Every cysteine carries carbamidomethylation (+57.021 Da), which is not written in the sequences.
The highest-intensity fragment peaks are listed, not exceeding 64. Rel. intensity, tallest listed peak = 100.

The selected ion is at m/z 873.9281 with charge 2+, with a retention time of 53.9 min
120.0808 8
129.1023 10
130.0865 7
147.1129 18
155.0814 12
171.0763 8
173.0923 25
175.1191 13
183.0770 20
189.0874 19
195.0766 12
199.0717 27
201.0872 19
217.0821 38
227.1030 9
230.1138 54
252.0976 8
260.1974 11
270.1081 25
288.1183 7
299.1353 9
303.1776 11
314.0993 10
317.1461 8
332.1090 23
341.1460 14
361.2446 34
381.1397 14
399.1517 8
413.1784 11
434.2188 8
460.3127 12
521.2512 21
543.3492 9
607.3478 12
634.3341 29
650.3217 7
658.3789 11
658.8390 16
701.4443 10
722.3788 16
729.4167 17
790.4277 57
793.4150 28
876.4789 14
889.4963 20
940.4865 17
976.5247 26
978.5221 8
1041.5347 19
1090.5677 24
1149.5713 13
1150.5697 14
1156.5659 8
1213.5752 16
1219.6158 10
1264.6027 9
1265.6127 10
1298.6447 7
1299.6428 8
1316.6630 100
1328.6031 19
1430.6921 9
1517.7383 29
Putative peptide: SAASGGEGVFCIKHGGGR
P(correct): 90%
Molecular formula: C72H115N25O24S; Calculated mass: 1745.8268 Da; Error: +8.5 ppm; Intensity explained: 26%; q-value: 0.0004; From protein: WRKY19-like zinc finger domain-containing protein (PANT1444_LOCUS4738, A0A7S0HB24); Residues: 92-109; Protein's organism: Phaeocystis antarctica; Observed mass: 1745.842 Da; Order taken from the database: S1-A3, E7-K13, H14-G17
Matched peaks: 120.0808 = F immonium; 175.1191 = y1; 230.1138 = b3; 299.1353 = b4-H2O; 317.1461 = b4; 413.1784 = b6-H2O; 650.3217 = y12-NH3++; 658.8390 = y12++; 1264.6027 = b13; 1265.6127 = b13 13C; 1298.6447 = y12-H2O; 1299.6428 = y12-NH3; 1316.6630 = y12; 1430.6921 = y14; 1517.7383 = y15

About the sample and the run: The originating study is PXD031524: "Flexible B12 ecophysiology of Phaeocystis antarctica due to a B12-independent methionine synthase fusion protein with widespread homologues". The analysed material came from Phaeocystis antarctica. Proteins were proteolysed with trypsin. Data were collected on Q Exactive.